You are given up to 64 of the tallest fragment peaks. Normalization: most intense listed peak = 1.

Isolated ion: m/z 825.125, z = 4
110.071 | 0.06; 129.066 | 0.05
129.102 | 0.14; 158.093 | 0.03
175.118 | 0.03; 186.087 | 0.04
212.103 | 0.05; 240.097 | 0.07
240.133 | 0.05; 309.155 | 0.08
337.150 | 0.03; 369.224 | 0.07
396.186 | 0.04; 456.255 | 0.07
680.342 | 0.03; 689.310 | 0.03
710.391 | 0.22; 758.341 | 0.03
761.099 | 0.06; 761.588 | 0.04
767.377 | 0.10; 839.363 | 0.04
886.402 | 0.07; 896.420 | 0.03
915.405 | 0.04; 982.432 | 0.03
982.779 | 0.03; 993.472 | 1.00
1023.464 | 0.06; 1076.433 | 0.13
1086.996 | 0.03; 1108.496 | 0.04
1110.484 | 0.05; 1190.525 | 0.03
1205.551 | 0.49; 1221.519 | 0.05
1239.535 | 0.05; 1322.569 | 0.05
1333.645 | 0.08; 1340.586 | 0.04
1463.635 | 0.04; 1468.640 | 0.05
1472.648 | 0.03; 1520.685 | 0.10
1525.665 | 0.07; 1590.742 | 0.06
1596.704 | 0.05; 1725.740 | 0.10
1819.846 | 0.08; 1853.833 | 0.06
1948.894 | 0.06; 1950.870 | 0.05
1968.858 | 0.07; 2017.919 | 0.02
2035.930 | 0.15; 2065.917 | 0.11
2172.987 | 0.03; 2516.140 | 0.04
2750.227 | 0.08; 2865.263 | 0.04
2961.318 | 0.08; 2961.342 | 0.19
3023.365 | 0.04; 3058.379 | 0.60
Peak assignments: 175.118: y1 +R | 369.224: y3 +PP | 456.255: y4 +S | 680.342: y6 +SH | 767.377: y7 +S | 896.420: y8 +E | 993.472: y9 +P | 1108.496: y10 +D | 1205.551: y11 +P | 1333.645: y12 +K | 1590.742: y15 +GAE | 1819.846: y17 +TQ | 1948.894: y18 +E | 2035.930: y19 +S | 2172.987: y20 +H | 1086.996: y20 2+ | 2516.140: y23 +SQQ | 2750.227: y25 +SF | 2961.342: y27 +PN | 3058.379: y28 +P | 240.097: b2 +[-17.0265]-QQ | 337.150: b3 +P | 158.093: y1-NH3 | 2017.919: y19-H2O | 1472.648: y27-NH3 2+ | 1520.685: y28-H2O 2+ | 212.103: a2 | 309.155: a3 | 129.066: int GA | 186.087: int QG | 396.186: int PPNS | 110.071: imm. H
Top hit: [-17.0265]-QQPPNSFSQQHSETQGAEKPDPESSHSPPR, probability 99%
Molecular formula: C138H205N43O52 | Matched intensity: 66% | Backbone bonds with an ion: 19 of 29 | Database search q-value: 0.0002 | Order taken from the database: Q1-Q2, P4-N5, S6-F7, S8-Q10, T14-Q15, G16-E18, S25-H26

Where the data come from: The sample: material: cells. Proteins were subjected to digestion with trypsin. Data acquired on Orbitrap Fusion Lumos.